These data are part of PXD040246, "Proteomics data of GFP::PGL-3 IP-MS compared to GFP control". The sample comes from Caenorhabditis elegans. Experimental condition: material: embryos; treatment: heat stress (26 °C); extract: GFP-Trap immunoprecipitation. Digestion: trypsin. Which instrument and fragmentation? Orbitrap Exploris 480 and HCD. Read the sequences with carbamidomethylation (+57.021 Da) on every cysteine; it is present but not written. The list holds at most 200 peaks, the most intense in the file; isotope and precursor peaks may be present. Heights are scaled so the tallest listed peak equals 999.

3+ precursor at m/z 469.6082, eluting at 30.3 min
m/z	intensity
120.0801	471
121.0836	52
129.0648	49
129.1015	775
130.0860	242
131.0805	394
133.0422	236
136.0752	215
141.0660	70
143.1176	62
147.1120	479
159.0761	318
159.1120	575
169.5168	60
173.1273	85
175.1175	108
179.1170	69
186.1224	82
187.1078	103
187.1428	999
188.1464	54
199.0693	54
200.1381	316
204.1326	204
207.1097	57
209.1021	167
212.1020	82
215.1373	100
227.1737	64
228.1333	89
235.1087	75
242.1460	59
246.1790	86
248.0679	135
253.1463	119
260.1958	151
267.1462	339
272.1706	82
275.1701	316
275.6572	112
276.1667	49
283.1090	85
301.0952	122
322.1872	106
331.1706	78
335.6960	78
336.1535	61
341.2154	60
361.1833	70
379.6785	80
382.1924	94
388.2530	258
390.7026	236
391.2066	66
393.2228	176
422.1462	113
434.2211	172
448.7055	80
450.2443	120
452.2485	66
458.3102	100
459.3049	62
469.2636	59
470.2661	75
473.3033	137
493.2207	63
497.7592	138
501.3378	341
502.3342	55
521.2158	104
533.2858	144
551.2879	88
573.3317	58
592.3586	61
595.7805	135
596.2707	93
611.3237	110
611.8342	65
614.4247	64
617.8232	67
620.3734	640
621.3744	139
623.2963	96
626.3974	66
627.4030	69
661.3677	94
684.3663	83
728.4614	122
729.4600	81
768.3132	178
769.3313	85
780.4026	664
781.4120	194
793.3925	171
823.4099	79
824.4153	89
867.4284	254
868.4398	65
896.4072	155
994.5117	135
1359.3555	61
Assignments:
ion	m/z
y1 +K	147.1120
y2 +G	204.1326
y3 +A	275.1701
y4 +I	388.2530
y5 +L	501.3378
y6 +I	614.4247
y7 +N	728.4614
b2 +HA	209.1021
b3 +I	322.1872
b4 +A	393.2228
b5 +G	450.2443
b6 +T	551.2879
b8 +QN	793.3925
y1-H2O	129.1015
y1-NH3	130.0860
y2-H2O	186.1224
y2-NH3	187.1078
b6-H2O	533.2858
b6-H2O^2	267.1462
b7-H2O^2	331.1706
NIL internal	341.2154
y7 isotope	729.4600
Top hit: HAIAGTQNILIAGK
Estimated probability: 99%
Runners-up: nothing close
Chemical formula: C62H107N19O18; Cleavages seen: 12 of 13; From protein: Dynactin subunit 5 (dnc-5, Q9N4I1); Protein positions: 26-39; Neutral mass: 1405.803 Da; Residues whose order the peaks leave open: H1-A2